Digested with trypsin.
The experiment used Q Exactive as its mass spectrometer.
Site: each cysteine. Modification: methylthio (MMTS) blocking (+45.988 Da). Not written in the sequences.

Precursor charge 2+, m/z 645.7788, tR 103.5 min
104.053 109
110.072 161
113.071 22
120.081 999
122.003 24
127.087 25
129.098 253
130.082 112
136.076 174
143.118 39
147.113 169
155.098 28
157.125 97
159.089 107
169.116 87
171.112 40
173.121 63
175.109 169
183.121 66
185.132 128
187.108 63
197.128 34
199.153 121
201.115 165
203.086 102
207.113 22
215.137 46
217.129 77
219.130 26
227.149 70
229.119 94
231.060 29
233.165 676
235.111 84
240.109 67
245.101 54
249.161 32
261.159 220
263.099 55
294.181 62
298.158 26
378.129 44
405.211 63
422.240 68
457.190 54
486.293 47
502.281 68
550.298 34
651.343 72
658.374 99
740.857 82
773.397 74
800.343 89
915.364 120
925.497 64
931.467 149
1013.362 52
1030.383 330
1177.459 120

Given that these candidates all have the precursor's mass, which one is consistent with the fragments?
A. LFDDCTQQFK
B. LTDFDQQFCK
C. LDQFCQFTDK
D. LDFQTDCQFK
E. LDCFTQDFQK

Answer: A
Compare the matched b and y ions: 10 for A, 3 for B, 3 for C, 6 for D and 4 for E.

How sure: very strong
Fragment matches: 147.113 -> y1; 294.181 -> y2; 422.240 -> y3; 550.298 -> y4; 651.343 -> y5; 800.343 -> y6; 915.364 -> y7; 1030.383 -> y8; 1177.459 -> y9; 261.159 -> b2; 405.211 -> y3-NH3; 1013.362 -> y8-NH3; 233.165 -> a2; 231.060 -> int DD; 378.129 -> int FDD; 120.081 -> imm(F)